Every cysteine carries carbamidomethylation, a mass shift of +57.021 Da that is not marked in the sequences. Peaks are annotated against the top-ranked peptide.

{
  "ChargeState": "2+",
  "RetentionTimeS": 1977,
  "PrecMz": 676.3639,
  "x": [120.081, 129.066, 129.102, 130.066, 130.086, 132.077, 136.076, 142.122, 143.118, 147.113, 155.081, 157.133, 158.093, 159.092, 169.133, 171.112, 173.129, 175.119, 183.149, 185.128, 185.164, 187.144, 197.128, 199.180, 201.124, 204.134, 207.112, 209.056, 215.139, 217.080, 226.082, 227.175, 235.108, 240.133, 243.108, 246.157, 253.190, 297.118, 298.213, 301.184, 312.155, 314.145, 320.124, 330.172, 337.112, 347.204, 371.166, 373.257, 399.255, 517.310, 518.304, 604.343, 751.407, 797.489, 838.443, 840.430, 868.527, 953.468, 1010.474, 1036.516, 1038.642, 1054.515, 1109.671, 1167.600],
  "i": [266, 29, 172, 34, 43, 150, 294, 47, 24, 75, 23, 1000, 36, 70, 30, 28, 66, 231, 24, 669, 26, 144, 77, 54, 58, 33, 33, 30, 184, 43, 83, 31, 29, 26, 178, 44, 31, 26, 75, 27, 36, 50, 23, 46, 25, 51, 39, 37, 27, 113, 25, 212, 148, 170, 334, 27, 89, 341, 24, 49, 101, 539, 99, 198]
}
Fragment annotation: y1 at 175.119, y2 at 246.157, y3 at 347.204, y5 at 517.310, y6 at 604.343, y7 at 751.407, y8 at 838.443, y9 at 953.468, y10 at 1054.515, y11 at 1167.600, b2 at 185.128, b3 at 298.213, y1-NH3 at 158.093, a2 at 157.133, internal-GL-CO at 143.118, internal-GL at 171.112, internal-IT-CO at 187.144, internal-IT-H2O at 197.128, internal-II-CO at 199.180, internal-SF-CO at 207.112, internal-IT at 215.139, internal-TD at 217.080, internal-II at 227.175, internal-SF at 235.108, imm F at 120.081
Suggested sequence: AIITDSFSGLTAR
P(correct): 0.99
PTMs: none
Monoisotopic mass: 1350.7143 Da
Explained intensity: 67%
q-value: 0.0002
Observed mass: 1350.713 Da
Likely also present: NQAGLAPVIDVVR (2+), giving b2 at 243.108, b3 at 314.145, b4 at 371.166, y3 at 373.257, y7 at 797.489, y8 at 868.527, y11 at 1109.671

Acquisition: Proteolytic enzyme: trypsin. How were the spectra acquired? On Q Exactive HF, using HCD.